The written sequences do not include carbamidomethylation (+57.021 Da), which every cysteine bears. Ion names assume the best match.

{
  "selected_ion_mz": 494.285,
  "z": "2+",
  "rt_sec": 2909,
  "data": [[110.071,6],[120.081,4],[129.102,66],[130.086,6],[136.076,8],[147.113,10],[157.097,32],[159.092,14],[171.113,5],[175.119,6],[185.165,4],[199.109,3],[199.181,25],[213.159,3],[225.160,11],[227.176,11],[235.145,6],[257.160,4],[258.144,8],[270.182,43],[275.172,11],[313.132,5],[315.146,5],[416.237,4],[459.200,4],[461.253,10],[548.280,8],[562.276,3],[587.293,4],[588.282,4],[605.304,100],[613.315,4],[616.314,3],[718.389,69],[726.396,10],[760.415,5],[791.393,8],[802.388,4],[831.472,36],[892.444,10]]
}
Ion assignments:
  147.113 y1
  275.172 y2
  461.253 y3
  548.280 y4
  605.304 y5
  718.389 y6
  831.472 y7
  416.237 y7²⁺
  157.097 b2
  270.182 b3
  130.086 y1-NH3
  257.160 y2-H2O
  258.144 y2-NH3
  587.293 y5-H2O
  588.282 y5-NH3
  129.102 a2
  171.113 internal LG
  185.165 internal VL-CO
  199.181 internal LL-CO
  213.159 internal VL
  227.176 internal LL
  315.146 internal WQ
  459.200 internal GSWQ
  159.092 Imm-W
Best hit: GVLLGSWQK
Confidence: confident
Theoretical neutral mass: 986.5549 Da
Bond coverage: 7 of 8
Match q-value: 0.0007
From protein: 26S proteasome non-ATPase regulatory subunit 7 (Psmd7, P26516)
Species: Mus musculus
Measured neutral mass: 986.555 Da

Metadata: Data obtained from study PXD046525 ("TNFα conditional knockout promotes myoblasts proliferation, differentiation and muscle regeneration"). Sampled organism(s): Mus musculus. Sample details: material: primary myoblasts; genotype: floxed control (Tnf flox); time: 2 days differentiation; extract: cytoplasmic protein fraction. Protein digestion was performed with trypsin. Acquisition details: instrument Orbitrap Exploris 480, fragmentation HCD.